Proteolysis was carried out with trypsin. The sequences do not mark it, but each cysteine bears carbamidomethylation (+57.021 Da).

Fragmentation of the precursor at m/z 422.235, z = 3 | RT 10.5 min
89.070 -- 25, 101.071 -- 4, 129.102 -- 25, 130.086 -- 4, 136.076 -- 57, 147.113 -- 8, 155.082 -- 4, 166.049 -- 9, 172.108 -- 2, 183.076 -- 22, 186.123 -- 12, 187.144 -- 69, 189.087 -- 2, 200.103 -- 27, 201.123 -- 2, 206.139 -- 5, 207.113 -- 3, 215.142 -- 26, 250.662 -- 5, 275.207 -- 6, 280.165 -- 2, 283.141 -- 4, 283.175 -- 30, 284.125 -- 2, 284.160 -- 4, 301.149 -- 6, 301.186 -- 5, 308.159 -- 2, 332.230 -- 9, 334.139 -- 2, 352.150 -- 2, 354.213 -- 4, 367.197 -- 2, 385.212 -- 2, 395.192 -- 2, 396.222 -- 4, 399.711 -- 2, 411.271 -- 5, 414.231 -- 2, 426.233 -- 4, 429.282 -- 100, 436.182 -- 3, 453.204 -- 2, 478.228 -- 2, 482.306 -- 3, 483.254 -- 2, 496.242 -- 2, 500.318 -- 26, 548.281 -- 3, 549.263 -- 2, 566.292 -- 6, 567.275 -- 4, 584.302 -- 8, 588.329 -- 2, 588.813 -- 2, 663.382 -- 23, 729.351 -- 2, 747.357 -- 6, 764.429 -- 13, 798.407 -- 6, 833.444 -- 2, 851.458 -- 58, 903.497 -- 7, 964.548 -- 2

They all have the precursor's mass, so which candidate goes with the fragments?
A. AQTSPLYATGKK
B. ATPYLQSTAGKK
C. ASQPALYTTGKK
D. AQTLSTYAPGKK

D
Ion matches (b and y): 6 for A, 3 for B, 3 for C and 15 for D.

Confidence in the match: almost certain
Identified fragments: 429.282 (y4), 851.458 (y8), 136.076 (imm. Y), 283.175 (int. PGK), 200.103 (b2), 500.318 (y5), 215.142 (y4^2+), 129.102 (y1-H2O), 663.382 (y6), 183.076 (b2-NH3), 764.429 (y7), 186.123 (int. GK), 332.230 (y3), 147.113 (y1), 584.302 (b6-H2O), 301.149 (b3), 275.207 (y2), 747.357 (b7-H2O), 411.271 (y4-H2O), 250.662 (y5^2+), 101.071 (imm. Q), 283.141 (b3-H2O), 426.233 (y8^2+), 155.082 (int. PG), 396.222 (b4-H2O), 354.213 (int. APGK), 130.086 (y1-NH3), 334.139 (int. STY-H2O), 833.444 (y8-H2O), 588.813 (y11-NH3^2+), 483.254 (b5-H2O), 414.231 (b4), 172.108 (a2), 352.150 (int. STY), 284.125 (b3-NH3), 588.329 (y11-H2O^2+), 964.548 (y9), 201.123 (int. LS), 189.087 (int. ST)